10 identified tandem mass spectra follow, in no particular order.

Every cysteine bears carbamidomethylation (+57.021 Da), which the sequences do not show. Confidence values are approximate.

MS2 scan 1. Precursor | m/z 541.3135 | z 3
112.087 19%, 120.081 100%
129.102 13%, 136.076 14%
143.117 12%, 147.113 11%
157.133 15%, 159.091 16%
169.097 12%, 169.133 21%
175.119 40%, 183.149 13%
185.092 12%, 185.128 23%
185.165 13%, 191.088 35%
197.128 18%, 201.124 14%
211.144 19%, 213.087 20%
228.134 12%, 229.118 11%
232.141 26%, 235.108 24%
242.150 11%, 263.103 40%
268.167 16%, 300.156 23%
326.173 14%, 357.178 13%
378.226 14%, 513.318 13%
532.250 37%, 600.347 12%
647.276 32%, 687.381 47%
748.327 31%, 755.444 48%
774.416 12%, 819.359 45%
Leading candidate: LADLPLAAAVSSPLQR, 0.90
Peak assignments:
- 112.087: immonium R-NH3
- 157.133: a2
- 175.119: y1
- 185.128: b2
- 300.156: b3
- 513.318: y4
- 600.347: y5
- 687.381: y6

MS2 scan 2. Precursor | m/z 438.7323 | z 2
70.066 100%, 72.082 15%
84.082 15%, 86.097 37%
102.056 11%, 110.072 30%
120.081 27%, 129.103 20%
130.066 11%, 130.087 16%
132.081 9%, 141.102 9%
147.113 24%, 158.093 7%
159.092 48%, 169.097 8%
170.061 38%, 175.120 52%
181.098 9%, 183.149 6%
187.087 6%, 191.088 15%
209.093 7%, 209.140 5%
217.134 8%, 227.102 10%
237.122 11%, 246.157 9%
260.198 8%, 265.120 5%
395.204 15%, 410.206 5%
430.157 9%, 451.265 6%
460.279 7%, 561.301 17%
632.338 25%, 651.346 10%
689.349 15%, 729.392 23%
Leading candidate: FPASVEAR, 0.99
Peak assignments:
- 70.066: immonium P
- 72.082: immonium V
- 102.056: immonium E
- 120.081: immonium F
- 158.093: y1-NH3
- 175.120: y1
- 217.134: a2
- 246.157: y2
- 561.301: y5
- 632.338: y6
- 729.392: y7

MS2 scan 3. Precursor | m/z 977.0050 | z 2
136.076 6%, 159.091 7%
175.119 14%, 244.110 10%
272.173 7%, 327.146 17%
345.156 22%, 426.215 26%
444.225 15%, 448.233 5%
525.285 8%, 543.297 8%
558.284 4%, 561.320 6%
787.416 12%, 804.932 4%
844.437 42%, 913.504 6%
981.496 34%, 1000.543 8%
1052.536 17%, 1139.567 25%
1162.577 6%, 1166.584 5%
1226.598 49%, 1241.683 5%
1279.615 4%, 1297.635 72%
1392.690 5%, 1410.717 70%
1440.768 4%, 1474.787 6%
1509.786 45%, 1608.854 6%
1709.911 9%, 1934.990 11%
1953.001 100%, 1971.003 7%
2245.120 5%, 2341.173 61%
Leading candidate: GWTVVLASSAHGPELAAMR, 0.99
Peak assignments:
- 159.091: immonium W
- 175.119: y1
- 244.110: b2
- 327.146: b3-H2O
- 345.156: b3
- 426.215: b4-H2O
- 444.225: b4
- 448.233: y4
- 525.285: b5-H2O
- 543.297: b5
- 561.320: y5
- 787.416: y7
- 804.932: y16^2
- 844.437: y8
- 981.496: y9
- 1052.536: y10
- 1139.567: y11
- 1226.598: y12
- 1279.615: y13-H2O
- 1297.635: y13
- 1392.690: b14
- 1410.717: y14
- 1509.786: y15
- 1608.854: y16
- 1709.911: y17
- 1953.001: precursor

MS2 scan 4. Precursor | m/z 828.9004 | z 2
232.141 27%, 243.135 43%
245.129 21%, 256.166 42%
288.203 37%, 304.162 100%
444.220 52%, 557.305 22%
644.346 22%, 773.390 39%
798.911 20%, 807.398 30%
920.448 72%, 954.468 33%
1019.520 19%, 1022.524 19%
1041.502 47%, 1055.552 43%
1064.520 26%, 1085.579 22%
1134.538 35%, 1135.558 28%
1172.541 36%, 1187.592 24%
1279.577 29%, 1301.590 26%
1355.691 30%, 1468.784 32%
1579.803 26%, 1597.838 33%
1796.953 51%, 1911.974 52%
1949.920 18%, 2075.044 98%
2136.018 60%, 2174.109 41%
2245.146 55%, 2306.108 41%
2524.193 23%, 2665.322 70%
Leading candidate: ELLEMSFAQFQADK, 0.90
Peak assignments:
- 243.135: b2
- 807.398: y7
- 954.468: y8
- 1041.502: y9
- 1172.541: y10
- 1301.590: y11

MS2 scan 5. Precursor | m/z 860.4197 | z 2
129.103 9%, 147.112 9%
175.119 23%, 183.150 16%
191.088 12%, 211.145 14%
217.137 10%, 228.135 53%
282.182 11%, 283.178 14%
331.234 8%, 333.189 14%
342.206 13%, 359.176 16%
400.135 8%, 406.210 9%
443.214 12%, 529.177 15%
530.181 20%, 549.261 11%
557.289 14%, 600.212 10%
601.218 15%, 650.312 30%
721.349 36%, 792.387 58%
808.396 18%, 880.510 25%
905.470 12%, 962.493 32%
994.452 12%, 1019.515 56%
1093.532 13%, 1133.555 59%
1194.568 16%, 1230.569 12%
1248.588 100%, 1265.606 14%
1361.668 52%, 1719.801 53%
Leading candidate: AGVMLDNGGLAATSEGTR, 0.99
Peak assignments:
- 175.119: y1
- 228.135: b3
- 333.189: y3
- 359.176: b4
- 549.261: y5
- 650.312: y6
- 721.349: y7
- 792.387: y8
- 905.470: y9
- 962.493: y10
- 1019.515: y11
- 1133.555: y12
- 1230.569: y13-H2O
- 1248.588: y13
- 1361.668: y14

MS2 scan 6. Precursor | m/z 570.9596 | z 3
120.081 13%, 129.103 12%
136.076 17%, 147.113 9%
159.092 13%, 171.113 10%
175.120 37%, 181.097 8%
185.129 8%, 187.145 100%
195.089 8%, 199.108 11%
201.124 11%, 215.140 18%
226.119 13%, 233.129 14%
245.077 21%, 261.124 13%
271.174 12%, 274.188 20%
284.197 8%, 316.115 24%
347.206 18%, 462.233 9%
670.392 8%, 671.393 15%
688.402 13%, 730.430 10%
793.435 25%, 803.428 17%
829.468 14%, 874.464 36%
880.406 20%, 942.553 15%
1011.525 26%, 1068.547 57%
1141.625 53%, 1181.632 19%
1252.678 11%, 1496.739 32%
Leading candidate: TLDEAIGHADLLDTAR, 0.99
Peak assignments:
- 171.113: int. IG
- 175.120: y1
- 185.129: int. AI
- 187.145: a2
- 195.089: int. GH
- 215.140: b2
- 245.077: int. DE
- 316.115: int. DEA
- 347.206: y3
- 462.233: y4
- 670.392: y6-H2O
- 688.402: y6
- 803.428: y7
- 874.464: y8
- 1011.525: y9
- 1068.547: y10
- 1181.632: y11
- 1252.678: y12
- 1496.739: y14

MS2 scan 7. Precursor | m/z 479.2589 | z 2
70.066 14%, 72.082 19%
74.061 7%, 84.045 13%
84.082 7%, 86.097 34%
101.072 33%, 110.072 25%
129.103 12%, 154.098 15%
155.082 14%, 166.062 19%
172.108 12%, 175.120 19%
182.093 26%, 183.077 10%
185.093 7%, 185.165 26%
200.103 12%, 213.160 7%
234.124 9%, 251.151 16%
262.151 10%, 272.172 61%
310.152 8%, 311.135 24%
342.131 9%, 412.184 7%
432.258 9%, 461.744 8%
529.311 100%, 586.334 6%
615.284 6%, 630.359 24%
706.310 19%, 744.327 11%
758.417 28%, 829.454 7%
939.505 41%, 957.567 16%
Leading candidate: QAQTPAVSR, 0.99
Peak assignments:
- 70.066: immonium P
- 72.082: immonium V
- 74.061: immonium T
- 84.045: immonium Q-NH3
- 101.072: a1
- 172.108: a2
- 175.120: y1
- 182.093: b2-H2O
- 183.077: b2-NH3
- 200.103: b2
- 262.151: y2
- 310.152: b3-H2O
- 311.135: b3-NH3
- 412.184: b4-NH3
- 432.258: y4
- 529.311: y5
- 630.359: y6
- 758.417: y7
- 829.454: y8

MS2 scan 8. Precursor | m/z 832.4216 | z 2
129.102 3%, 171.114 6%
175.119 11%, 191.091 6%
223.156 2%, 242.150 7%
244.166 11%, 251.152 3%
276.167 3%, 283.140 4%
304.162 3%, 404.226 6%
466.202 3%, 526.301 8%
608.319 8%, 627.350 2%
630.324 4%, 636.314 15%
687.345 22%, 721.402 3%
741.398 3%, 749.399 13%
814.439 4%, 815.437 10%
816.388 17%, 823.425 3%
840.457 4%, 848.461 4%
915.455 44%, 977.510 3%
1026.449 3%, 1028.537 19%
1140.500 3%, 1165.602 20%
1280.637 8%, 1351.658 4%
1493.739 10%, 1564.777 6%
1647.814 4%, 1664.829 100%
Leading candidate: VAAAADHIVEGPEGATR, 0.99
Peak assignments:
- 171.114: b2
- 175.119: y1
- 223.156: int. HI-CO
- 242.150: b3
- 251.152: int. HI
- 276.167: y2
- 404.226: y4
- 608.319: a7
- 630.324: y6
- 636.314: b7
- 687.345: y7
- 721.402: a8
- 749.399: b8
- 816.388: y8
- 823.425: precursor-H2O^2
- 848.461: b9
- 915.455: y9
- 977.510: b10
- 1028.537: y10
- 1165.602: y11
- 1280.637: y12
- 1351.658: y13
- 1493.739: y15
- 1564.777: y16

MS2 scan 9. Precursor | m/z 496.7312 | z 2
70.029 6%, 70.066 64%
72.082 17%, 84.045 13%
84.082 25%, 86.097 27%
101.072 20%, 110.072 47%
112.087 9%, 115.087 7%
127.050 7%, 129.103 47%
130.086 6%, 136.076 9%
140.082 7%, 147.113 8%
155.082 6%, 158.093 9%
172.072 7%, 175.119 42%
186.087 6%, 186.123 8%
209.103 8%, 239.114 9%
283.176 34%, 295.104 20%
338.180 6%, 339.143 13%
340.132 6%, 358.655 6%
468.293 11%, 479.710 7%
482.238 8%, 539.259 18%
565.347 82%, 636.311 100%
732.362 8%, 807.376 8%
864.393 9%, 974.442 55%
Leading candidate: QGGNPGSGYR, 0.99
Peak assignments:
- 70.066: immonium P
- 84.045: immonium Q-NH3
- 101.072: a1
- 112.087: immonium R-NH3
- 136.076: immonium Y
- 158.093: a2
- 175.119: y1
- 186.087: b2
- 338.180: y2
- 339.143: b4-H2O
- 482.238: y4
- 539.259: y5
- 636.311: y6
- 807.376: y8
- 864.393: y9

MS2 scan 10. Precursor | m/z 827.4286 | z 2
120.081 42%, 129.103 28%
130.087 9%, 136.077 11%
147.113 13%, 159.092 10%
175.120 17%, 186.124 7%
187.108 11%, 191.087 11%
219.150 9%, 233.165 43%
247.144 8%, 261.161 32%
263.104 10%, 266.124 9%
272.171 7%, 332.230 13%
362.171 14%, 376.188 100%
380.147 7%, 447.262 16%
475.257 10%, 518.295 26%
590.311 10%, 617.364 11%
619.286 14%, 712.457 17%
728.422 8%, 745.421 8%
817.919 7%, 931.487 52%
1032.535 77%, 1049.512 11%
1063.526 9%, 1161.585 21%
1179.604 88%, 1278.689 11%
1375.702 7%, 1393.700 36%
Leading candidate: LFDVFTGEQVGEGKK, 0.99
Peak assignments:
- 120.081: immonium F
- 129.103: y1-H2O
- 130.087: y1-NH3
- 147.113: y1
- 186.124: int. GK
- 219.150: int. VF-CO
- 233.165: a2
- 247.144: int. VF
- 261.161: b2
- 263.104: int. FD
- 332.230: y3
- 362.171: int. FDV
- 376.188: b3
- 447.262: a4
- 475.257: b4
- 518.295: y5
- 590.311: y11^2
- 617.364: y6
- 745.421: y7
- 931.487: y9
- 1032.535: y10
- 1161.585: y11-H2O
- 1179.604: y11
- 1375.702: y13-H2O
- 1393.700: y13

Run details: Biological source: Streptomyces rimosus subsp. rimosus. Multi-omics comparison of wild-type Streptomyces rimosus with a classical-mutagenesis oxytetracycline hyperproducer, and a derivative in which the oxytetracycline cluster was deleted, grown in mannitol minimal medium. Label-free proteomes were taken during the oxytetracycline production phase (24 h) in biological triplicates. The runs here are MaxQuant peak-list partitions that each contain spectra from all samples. Proteins were proteolysed with trypsin. The mass spectrometer used for acquisition was Q Exactive HF. Fragment m/z values are singly charged equivalents where a charge could be assigned, and as recorded otherwise.